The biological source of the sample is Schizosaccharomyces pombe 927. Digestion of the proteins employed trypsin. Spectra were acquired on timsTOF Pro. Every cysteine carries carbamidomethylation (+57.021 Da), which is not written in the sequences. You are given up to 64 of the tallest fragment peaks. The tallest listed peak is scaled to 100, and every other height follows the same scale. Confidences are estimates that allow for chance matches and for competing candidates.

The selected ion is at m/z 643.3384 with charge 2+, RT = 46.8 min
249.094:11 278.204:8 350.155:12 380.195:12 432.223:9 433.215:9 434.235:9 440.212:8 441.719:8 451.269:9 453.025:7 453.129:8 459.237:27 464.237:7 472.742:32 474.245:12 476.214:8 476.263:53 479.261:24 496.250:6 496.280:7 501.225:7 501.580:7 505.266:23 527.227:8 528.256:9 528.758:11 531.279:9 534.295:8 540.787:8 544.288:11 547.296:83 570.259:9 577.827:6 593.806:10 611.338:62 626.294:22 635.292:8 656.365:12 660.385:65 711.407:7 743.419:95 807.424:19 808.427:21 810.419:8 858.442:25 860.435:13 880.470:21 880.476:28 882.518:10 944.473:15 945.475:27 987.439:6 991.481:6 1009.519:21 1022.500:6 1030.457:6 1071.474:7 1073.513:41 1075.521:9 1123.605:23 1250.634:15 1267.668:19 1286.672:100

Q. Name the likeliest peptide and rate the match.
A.
- VIEHM[+15.9949]IAPGFR (very strong)

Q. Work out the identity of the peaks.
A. 380.195 [internal IEH], 451.269 [a4], 459.237 [y4-NH3], 464.237 [y8-NH3++], 472.742 [y8++], 476.263 [y4], 479.261 [b4], 527.227 [internal IEHM[+15.9949]], 528.256 [y9-H2O++], 528.758 [y9-NH3++], 547.296 [y5], 593.806 [y10++], 611.338 [parent-CH4SO++], 626.294 [b5], 660.385 [y6], 743.419 [y7-CH4SO], 807.424 [y7], 810.419 [b7], 880.476 [y8-CH4SO], 944.473 [y8], 1009.519 [y9-CH4SO], 1073.513 [y9]

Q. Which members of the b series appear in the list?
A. b4, b5 and b7.

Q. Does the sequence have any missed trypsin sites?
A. No, none.

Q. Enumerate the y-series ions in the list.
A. y4, y5, y6, y7, y8, y9 and y10.

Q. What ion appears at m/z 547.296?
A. It is y5 at m/z 547.296: the last 5 residues (APGFR), charge 1+.